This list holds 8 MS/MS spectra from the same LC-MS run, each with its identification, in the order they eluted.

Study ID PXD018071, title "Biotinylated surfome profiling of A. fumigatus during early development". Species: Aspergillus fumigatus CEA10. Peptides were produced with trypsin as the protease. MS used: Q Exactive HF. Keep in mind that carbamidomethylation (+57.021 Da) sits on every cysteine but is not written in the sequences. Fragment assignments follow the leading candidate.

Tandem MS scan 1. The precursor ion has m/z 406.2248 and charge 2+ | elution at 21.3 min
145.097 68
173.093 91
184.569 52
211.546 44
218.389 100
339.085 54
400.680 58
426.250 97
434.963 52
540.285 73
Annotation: {"426.250": "y4", "173.093": "b2", "540.285": "y5", "145.097": "a2"}
Shortlist:
#1 TAVNPPGR (confidence 85%)

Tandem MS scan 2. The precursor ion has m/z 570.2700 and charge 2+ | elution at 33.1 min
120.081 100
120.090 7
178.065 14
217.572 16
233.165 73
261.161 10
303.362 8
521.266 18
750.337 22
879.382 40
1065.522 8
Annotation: {"120.081": "imm. F", "233.165": "a2", "879.382": "y9", "750.337": "y8", "521.266": "y5", "261.161": "b2"}
Shortlist:
#1 FIEGGDATSSR (confidence 90%)

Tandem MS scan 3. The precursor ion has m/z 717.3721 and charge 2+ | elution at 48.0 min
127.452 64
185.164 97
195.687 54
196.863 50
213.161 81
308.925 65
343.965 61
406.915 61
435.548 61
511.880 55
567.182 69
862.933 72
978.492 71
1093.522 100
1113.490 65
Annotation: {"1093.522": "y10", "185.164": "a2", "213.161": "b2", "978.492": "y9"}
Shortlist:
#1 VIQDGDSVVAFQR (confidence 85%)

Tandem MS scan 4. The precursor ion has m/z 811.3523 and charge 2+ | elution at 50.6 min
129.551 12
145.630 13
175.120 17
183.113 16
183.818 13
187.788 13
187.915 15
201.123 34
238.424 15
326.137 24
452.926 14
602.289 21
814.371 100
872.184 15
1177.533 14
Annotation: {"814.371": "y8", "201.123": "a2", "326.137": "b3-18", "602.289": "y6", "175.120": "y1", "1177.533": "y11"}
Shortlist:
#1 EVDTTFDPDTGPGDR (confidence 90%)

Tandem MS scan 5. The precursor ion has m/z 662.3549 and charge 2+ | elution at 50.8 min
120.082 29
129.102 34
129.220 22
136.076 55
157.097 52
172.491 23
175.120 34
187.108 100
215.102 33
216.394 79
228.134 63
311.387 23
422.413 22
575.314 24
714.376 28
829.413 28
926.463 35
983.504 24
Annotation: {"187.108": "int(SV)", "228.134": "b3", "157.097": "b2", "926.463": "y9", "129.102": "a2", "175.120": "y1", "829.413": "y8", "714.376": "y7", "575.314": "y12-18(2+)", "983.504": "y10"}
Shortlist:
#1 GVAIGPN[Deamidated]GASVQPR (confidence 95%)

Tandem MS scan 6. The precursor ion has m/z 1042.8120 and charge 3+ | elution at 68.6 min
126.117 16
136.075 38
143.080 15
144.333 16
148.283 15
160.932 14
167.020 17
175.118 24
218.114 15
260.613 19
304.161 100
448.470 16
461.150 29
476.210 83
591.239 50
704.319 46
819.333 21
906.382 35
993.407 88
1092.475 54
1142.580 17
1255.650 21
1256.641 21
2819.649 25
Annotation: {"304.161": "y2", "993.407": "y9", "476.210": "y4", "1092.475": "y10", "591.239": "y5", "704.319": "y6", "136.075": "imm. Y", "906.382": "y8", "461.150": "int(TEDD)", "175.118": "y1", "1255.650": "b12", "819.333": "y7", "1142.580": "b11", "143.080": "b2"}
Shortlist:
#1 AASEEGELKNILGYTEDDVVSSDLN[Deamidated]GDER (confidence 90%)

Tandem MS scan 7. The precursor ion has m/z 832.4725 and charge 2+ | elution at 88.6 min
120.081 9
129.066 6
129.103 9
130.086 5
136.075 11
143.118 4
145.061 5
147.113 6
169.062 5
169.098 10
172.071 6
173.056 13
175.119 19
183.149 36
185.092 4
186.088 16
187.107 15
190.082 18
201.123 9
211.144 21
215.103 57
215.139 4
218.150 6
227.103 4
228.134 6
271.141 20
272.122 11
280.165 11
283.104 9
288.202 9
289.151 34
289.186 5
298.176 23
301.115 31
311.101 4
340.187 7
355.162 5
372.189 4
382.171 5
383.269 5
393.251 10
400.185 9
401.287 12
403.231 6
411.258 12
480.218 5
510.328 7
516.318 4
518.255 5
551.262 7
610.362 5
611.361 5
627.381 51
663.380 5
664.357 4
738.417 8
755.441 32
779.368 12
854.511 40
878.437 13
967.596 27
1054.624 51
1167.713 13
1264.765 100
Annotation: {"1264.765": "y11", "215.103": "b2", "627.381": "y5", "1054.624": "y9", "854.511": "y7", "183.149": "int(PL-28)", "755.441": "y6", "301.115": "int(N[Deamidated]GQ)", "967.596": "y8", "298.176": "int(PLS)", "211.144": "int(PL)", "175.119": "y1", "186.088": "int(GQ)", "187.107": "a2", "1167.713": "y10", "173.056": "int(N[Deamidated]G)", "401.287": "y3", "411.258": "int(PLSL)", "280.165": "int(PLS-18)", "272.122": "b3", "288.202": "y2", "400.185": "b4", "201.123": "int(LS)", "738.417": "y6-17", "340.187": "int(PEI)", "510.328": "int(PLSLV)", "228.134": "int(VQ)", "145.061": "int(N[Deamidated]G-28)", "382.171": "b4-18", "355.162": "int(QPE)", "610.362": "y5-17", "227.103": "int(PE)", "372.189": "a4"}
Shortlist:
#1 VN[Deamidated]GQPLSLVQPEILR (confidence 98%)

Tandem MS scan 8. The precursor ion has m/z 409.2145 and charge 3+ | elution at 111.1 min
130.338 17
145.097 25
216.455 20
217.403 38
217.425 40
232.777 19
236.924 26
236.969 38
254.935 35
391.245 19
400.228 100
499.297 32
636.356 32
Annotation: {"400.228": "y3", "499.297": "y4", "636.356": "y5"}
Shortlist:
#1 ASTAASTHVPQR (confidence 90%)